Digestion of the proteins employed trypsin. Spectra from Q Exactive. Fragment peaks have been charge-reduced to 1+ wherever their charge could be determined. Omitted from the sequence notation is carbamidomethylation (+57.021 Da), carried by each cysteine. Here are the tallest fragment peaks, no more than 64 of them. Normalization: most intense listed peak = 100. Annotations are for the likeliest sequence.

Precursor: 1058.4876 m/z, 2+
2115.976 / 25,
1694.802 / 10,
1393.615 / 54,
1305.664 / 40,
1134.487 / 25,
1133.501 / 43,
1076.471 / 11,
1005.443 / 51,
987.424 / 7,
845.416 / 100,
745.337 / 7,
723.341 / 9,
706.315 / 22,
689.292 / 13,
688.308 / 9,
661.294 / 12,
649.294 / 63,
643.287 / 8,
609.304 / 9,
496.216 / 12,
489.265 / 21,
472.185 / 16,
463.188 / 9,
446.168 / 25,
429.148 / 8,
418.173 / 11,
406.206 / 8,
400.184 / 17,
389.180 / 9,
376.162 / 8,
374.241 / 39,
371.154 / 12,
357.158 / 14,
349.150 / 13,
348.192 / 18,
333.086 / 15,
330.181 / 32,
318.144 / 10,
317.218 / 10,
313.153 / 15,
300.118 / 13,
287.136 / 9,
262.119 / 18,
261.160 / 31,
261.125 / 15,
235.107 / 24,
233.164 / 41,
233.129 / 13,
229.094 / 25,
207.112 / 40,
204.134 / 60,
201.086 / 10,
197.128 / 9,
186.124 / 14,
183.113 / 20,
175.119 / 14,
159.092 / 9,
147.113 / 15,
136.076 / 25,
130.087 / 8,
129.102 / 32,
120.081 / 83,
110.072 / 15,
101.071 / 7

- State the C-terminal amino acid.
  Lysine, written K.

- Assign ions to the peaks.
  120.081 = F immonium; 129.102 = y1-H2O+; 130.087 = y1-NH3+; 136.076 = Y immonium; 147.113 = y1+; 186.124 = y2-H2O+; 197.128 = internal PV; 204.134 = y2+; 207.112 = internal FS-CO; 229.094 = internal NN; 233.129 = internal PY-CO; 233.164 = a2+; 235.107 = internal FS; 261.125 = internal PY; 261.160 = b2+; 262.119 = internal FN; 317.218 = y3+; 318.144 = internal PYG; 330.181 = b3-H2O+; 333.086 = internal CDG; 348.192 = b3+; 349.150 = internal SFN; 357.158 = internal CPV; 374.241 = y4+; 376.162 = internal FNN; 389.180 = internal PYGA; 446.168 = internal CDGL; 472.185 = internal PVCD; 489.265 = y5+; 496.216 = internal FSFN; 609.304 = b5+; 649.294 = y6+; 688.308 = y13-H2O++; 706.315 = b6-NH3+; 723.341 = b6+; 745.337 = y14-H2O++; 845.416 = y8+; 987.424 = y9-H2O+; 1005.443 = y9+; 1076.471 = y10+; 1133.501 = y11+; 1393.615 = y13+

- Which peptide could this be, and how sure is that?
  LFSFNNPYGACPVCDGLGK
Probability correct: 99%
Runners-up: none

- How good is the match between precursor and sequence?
  The mass error is +2.5 ppm, as the calculated m/z is 1058.4850.

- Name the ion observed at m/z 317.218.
  The annotation at m/z 317.218 is y3+, which stands for the last 3 residues (LGK), charge 1+.

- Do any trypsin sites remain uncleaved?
  No site was missed.